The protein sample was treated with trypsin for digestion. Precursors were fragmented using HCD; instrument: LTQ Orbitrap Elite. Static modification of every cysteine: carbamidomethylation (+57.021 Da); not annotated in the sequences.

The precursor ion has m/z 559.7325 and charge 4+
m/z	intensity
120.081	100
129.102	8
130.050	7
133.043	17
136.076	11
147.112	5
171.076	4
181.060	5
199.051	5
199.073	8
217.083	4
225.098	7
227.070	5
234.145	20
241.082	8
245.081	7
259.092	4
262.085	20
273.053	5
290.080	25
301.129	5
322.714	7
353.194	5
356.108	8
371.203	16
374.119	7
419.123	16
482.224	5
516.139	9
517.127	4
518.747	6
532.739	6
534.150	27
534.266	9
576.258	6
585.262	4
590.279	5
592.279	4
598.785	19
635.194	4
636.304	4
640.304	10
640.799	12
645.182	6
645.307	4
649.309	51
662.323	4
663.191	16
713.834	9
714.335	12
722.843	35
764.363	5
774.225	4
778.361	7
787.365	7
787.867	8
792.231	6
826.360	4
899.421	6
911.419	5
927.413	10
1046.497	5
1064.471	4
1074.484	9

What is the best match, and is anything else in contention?
CEEDEEFTCRAFQYHSK
Confidence: 99%
Lower-ranked matches: none found

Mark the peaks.
F immonium = 120.081, y1-H2O = 129.102, a1 = 133.043, Y immonium = 136.076, y1 = 147.112, HS internal = 225.098, y2 = 234.145, EE-H2O internal = 241.082, EE internal = 259.092, a2 = 262.085, b2 = 290.080, YH internal = 301.129, y3-H2O = 353.194, EED-H2O internal = 356.108, y3 = 371.203, EED internal = 374.119, b3 = 419.123, b4-H2O = 516.139, b4 = 534.150, y4 = 534.266, FQYH internal = 576.258, y9(2+) = 598.785, a5 = 635.194, y10-H2O(2+) = 640.304, y10-NH3(2+) = 640.799, b5-H2O = 645.182, y10(2+) = 649.309, y5 = 662.323, b5 = 663.191, y11-H2O(2+) = 713.834, y11-NH3(2+) = 714.335, y11(2+) = 722.843, b6-H2O = 774.225, y12-H2O(2+) = 778.361, y12(2+) = 787.365, y12(2+) 13C = 787.867, b6 = 792.231

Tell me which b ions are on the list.
b2, b3, b4, b5 and b6.